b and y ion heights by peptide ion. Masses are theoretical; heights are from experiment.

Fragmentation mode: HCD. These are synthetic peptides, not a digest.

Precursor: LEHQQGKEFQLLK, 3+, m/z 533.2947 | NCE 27
147.113 285 y1
243.134 285 b2
260.197 71 y2
380.193 143 b3
609.846 143 y10++
613.302 143 b10++
648.408 71 y5
669.844 214 b11++
678.375 999 y11++
726.386 71 b12++
742.896 285 y12++
777.451 143 y6

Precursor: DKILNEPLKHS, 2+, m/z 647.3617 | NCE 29
106.050 150 y1
243.109 999 y2
244.129 819 b2
357.213 679 b3
371.204 270 y3
470.297 280 b4
525.801 170 y9++
526.311 50 b9++
581.341 599 y5
589.848 280 y10++
594.840 300 b10++
710.383 110 y6
713.383 200 b6
824.426 509 y7
937.510 709 y8
1050.594 370 y9
1051.615 410 b9

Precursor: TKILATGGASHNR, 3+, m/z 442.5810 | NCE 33
175.119 90 y1
213.614 110 y3++
230.150 709 b2
257.130 150 y4++
289.162 210 y2
292.649 90 y5++
321.159 180 y6++
343.234 340 b3
349.670 420 y7++
400.194 759 y8++
426.221 250 y3
435.712 490 y9++
456.318 70 b4
492.254 290 y10++
513.253 500 y4
527.355 40 b5
548.797 170 y11++
584.290 170 y5
612.844 20 y12++
641.311 380 y6
698.333 999 y7
742.446 40 b8
799.381 789 y8
870.418 909 y9
983.502 120 y10